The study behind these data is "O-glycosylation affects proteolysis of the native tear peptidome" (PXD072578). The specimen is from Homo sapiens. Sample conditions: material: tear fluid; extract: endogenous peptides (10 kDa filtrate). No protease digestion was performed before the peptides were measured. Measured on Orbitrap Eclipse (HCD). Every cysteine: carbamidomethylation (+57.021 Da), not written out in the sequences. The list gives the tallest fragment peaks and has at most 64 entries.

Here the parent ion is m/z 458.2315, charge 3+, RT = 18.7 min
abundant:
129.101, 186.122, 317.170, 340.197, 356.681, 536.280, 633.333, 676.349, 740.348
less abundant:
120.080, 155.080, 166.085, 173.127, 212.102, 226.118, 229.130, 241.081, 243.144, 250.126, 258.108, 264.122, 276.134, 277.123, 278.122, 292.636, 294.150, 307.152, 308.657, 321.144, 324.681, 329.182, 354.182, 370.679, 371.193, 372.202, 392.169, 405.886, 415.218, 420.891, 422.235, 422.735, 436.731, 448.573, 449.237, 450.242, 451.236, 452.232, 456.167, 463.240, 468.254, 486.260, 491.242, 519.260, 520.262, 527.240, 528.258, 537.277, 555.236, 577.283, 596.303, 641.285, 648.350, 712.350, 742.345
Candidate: GKGM(ox)HGGVPGGKQF (secure)
Formula: C59H93N19O17S
Precursor error: +0.7 ppm
Bond coverage: 9 of 13
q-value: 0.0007
Protein: Extracellular glycoprotein lacritin (LACRT, Q9GZZ8)
Residues: 103-116
Species: Homo sapiens
Observed mass: 1371.673 Da
Residues the ladder does not order: G1-K2, M4-H5, K12-Q13
What each peak is: F immonium = 120.080 | internal PG = 155.080 | y1 = 166.085 | b2 = 186.122 | internal PGG = 212.102 | b3-NH3 = 226.118 | b3 = 243.144 | b5 2+ = 264.122 | y2-H2O = 276.134 | b6 2+ = 292.636 | y6-NH3 2+ = 308.657 | y6 2+ = 317.170 | b7 2+ = 321.144 | internal PGGK = 340.197 | b8 2+ = 370.679 | y9-NH3 2+ = 415.218 | y3 = 422.235 | prec-H2O 3+ = 452.232 | b5-CH4SO = 463.240 | internal PGGKQ = 468.254 | y5-NH3 = 519.260 | b6-CH4SO = 520.262 | b5 = 527.240 | y5 = 536.280 | b7-CH4SO = 577.283 | y6 = 633.333 | b7 = 641.285 | b8-CH4SO = 676.349 | a8 = 712.350 | b8 = 740.348